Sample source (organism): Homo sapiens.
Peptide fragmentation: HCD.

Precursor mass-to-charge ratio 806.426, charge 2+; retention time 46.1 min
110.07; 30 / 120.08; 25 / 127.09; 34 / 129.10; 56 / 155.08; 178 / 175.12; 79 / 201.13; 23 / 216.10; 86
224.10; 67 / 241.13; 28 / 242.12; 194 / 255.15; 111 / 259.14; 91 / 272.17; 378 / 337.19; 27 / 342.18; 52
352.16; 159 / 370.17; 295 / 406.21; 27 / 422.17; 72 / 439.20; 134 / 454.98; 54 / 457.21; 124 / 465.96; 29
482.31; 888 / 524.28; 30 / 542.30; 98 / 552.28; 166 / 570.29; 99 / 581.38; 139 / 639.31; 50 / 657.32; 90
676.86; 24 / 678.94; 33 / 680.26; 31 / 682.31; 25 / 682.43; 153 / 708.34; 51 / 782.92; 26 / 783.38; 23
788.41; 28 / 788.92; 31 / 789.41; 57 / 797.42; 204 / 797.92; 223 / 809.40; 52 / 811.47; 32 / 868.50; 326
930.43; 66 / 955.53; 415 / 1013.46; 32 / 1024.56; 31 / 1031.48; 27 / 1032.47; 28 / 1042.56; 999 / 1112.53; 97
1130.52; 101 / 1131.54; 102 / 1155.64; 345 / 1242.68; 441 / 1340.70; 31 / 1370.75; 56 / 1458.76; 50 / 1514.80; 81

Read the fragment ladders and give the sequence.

Since the precursor at m/z 806.426 has charge 2+, its neutral mass is 1610.837 Da.

y ladder, read from the C-terminal end, beginning with water plus a proton (19.018):
y1 175.12: +156.10 = R
y2 272.17: +97.05 = P
y4 482.31: +210.14 = a gap consistent with L/I + P
y5 581.38: +99.07 = V
y6 682.43: +101.05 = T
y7 811.47: +129.04 = E
y8 868.50: +57.03 = G
y9 955.53: +87.03 = S
y10 1042.56: +87.03 = S
y11 1155.64: +113.08 = L/I
y12 1242.68: +87.04 = S
y ion 1514.80: +272.12 = residues not identified by this step
Final y -> MH+: 97.04 = P

b series, N-terminal residue first, counted from a proton (1.007):
b2 155.08: +154.07 = a gap consistent with G + P
b3 242.12: +87.04 = S
b4 370.17: +128.05 = Q
b5 457.21: +87.04 = S
b6 570.29: +113.08 = L/I
b7 657.32: +87.03 = S
b ion 930.43: +273.11 = a gap consistent with C(+57.02) + L/I, or S + W
b ion 1031.48: +101.05 = T

Joining the ladders at b 155.08 and y 1514.80: 57.03 = G

Result: PGSQSLSSGETV(210.14 Da)PR, incomplete where a mass is shown. Any L could be I.

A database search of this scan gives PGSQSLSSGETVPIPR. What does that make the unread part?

PI accounts for the 210.14 gap (calc. 210.137).
Whole peptide: calculated 1610.826 Da, measured 1610.837.

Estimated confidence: 0.99
Peak identities: 127.09 (a2), 155.08 (b2), 175.12 (y1), 201.13 (int(SL)), 216.10 (int(SQ)), 224.10 (b3-H2O), 242.12 (b3), 255.15 (y2-NH3), 272.17 (y2), 342.18 (a4), 352.16 (b4-H2O), 370.17 (b4), 439.20 (b5-H2O), 457.21 (b5), 482.31 (y4), 542.30 (a6), 552.28 (b6-H2O), 570.29 (b6), 581.38 (y5), 639.31 (b7-H2O), 657.32 (b7), 676.86 (y13-H2O++), 682.43 (y6), 797.42 (precursor-H2O++), 797.92 (precursor-NH3++), 811.47 (y7), 868.50 (y8), 930.43 (b10), 955.53 (y9), 1013.46 (b11-H2O), 1031.48 (b11), 1032.47 (b11 13C), 1042.56 (y10), 1112.53 (b12-H2O), 1155.64 (y11), 1242.68 (y12), 1514.80 (y15)